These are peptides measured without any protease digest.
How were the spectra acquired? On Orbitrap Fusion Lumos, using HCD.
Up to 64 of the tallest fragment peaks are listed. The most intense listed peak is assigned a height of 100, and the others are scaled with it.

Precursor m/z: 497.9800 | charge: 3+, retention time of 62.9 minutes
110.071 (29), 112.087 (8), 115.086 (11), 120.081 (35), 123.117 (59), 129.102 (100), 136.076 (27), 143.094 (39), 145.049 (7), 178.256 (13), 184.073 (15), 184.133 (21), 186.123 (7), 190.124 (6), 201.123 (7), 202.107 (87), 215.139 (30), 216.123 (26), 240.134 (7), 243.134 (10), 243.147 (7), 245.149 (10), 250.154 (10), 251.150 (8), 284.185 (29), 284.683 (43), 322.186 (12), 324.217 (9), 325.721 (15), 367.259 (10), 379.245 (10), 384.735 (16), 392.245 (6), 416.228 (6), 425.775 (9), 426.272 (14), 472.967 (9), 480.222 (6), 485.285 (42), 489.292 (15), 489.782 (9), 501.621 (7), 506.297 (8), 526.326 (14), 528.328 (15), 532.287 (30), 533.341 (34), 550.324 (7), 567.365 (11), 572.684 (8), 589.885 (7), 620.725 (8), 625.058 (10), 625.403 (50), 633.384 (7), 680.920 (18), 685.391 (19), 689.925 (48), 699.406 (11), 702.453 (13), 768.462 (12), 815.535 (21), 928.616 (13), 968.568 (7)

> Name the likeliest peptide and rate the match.
LEAIHIIKKLGGSL
Estimated confidence: near certain

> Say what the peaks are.
- y_12++, 625.40
- y_13++, 689.93
- y_10++, 533.34
- a_2, 215.14
- imm(H), 110.07
- y_8, 815.54
- b_13++, 680.92
- y_9, 928.62
- y_7, 702.45
- int(AIH), 322.19
- b_2, 243.13
- y_11++, 589.89
- y_2-H2O, 201.12

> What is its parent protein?
T-complex protein 1 subunit beta (CCT2, P78371), residues 196 to 209.